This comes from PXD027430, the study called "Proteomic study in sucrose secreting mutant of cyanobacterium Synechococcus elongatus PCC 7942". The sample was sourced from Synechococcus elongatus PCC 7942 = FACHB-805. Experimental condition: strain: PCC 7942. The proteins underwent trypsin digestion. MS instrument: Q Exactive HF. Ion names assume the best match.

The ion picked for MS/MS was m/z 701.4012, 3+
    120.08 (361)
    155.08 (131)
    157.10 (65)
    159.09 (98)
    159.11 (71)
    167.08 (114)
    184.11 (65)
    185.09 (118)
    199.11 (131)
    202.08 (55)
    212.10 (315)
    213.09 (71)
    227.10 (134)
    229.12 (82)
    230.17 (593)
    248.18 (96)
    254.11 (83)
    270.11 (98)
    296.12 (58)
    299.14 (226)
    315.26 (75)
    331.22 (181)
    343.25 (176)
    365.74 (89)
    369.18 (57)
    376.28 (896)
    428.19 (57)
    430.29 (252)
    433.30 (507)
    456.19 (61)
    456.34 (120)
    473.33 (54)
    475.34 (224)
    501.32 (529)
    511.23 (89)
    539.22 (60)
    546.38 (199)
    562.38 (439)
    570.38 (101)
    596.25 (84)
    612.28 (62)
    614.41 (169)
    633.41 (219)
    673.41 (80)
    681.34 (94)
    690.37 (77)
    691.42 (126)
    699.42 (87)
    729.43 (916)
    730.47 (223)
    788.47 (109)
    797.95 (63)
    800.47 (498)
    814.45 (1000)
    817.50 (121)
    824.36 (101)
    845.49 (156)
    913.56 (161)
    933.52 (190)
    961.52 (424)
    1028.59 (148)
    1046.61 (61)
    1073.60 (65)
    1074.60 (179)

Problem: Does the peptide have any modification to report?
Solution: Yes, it bears a TMT 6/10/11-plex tag on the N-terminus and a TMT 6/10/11-plex tag on K15.

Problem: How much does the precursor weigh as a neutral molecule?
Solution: 2101.182 Da; that is (m/z − 1.00728) times 3.

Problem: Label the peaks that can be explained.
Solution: y1+ +K[TMT6plex] = 376.28, y2+ +G = 433.30, y3+ +L = 546.38, y4+ +S = 633.41, y5+ +P = 730.47, y5++ = 365.74, y6+ +S = 817.50, y8+ +PN = 1028.59, b1+ +[TMT6plex]-L = 343.25, b2+ +L = 456.34, b3+ +N = 570.38, b4+ +E = 699.42, b5+ +D = 814.45, b6+ +F = 961.52, b7+ +I = 1074.60, y6-NH3+ = 800.47, a1+ = 315.26, a6+ = 933.52, a7+ = 1046.61, internal SP-CO = 157.10, internal SP-H2O = 167.08, internal PN-CO = 184.11, internal SP = 185.09, internal NS = 202.08, internal PN = 212.10, internal PNS = 299.14, imm F = 120.08, cleaved tag = 230.17

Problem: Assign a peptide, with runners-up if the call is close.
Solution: [TMT6plex]-LLNEDFIPNSPSLGK[TMT6plex]
Conf.: 0.99

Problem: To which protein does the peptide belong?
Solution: Isocitrate dehydrogenase [NADP] (Synpcc7942_1719, Q31MH0), residues 178 to 192 (not unique: other genes encoding it, 1).